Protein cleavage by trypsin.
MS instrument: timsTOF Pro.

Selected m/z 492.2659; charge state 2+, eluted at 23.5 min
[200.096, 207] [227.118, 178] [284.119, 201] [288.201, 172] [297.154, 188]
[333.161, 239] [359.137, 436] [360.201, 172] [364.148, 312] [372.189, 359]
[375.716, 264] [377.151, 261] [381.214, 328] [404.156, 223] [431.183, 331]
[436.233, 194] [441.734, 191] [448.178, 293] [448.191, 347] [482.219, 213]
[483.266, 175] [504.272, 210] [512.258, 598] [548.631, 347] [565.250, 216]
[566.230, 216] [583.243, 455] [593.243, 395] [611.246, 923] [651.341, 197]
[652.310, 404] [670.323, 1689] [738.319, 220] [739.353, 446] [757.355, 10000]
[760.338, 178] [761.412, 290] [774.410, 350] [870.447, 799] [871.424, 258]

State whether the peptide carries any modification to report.
None.

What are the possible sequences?
LISGTMAYK, 98%

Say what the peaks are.
381.214 (y3 +AYK) | 512.258 (y4 +M) | 670.323 (y6 +GT) | 757.355 (y7 +S) | 870.447 (y8 +I) | 652.310 (y6-H2O) | 739.353 (y7-H2O) | 483.266 (precursor-H2O^2) | 377.151 (int SGTM)

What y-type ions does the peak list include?
y3, y4, y6, y7 and y8.

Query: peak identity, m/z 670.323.
The ion at m/z 670.323 is y6, corresponding to the last 6 residues (GTMAYK), charge 1+.

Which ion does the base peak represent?
m/z 757.355 represents y7, namely the last 7 residues (SGTMAYK), charge 1+.

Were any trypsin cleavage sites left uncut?
No missed cleavages.